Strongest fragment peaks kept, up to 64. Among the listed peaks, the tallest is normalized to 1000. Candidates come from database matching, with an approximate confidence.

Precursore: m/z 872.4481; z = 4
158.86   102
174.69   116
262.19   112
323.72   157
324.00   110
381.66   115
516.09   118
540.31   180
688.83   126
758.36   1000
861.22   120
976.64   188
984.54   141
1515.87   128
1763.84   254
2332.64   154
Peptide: AVIANAPSSDAHVQQLEQAVATAETLIPDLEER
Reliability: possible
Neutral mass: 3485.763 Da
Identified fragments: 540.31 -> b6 | 758.36 -> y6 | 984.54 -> y8

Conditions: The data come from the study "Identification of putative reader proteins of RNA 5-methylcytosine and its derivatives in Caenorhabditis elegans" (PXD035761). The sample is from Caenorhabditis elegans. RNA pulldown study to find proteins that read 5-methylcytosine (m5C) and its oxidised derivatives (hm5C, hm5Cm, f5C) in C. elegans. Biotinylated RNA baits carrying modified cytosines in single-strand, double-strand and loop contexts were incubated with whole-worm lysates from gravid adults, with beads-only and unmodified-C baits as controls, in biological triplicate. The sample: material: whole worm lysate, RNA bait pulldown; time: gravid adult; medium: NGM plates with E. coli HB101. For digestion, trypsin was used. Measured on Q Exactive. Fragment peaks have been charge-reduced to 1+ wherever their charge could be determined.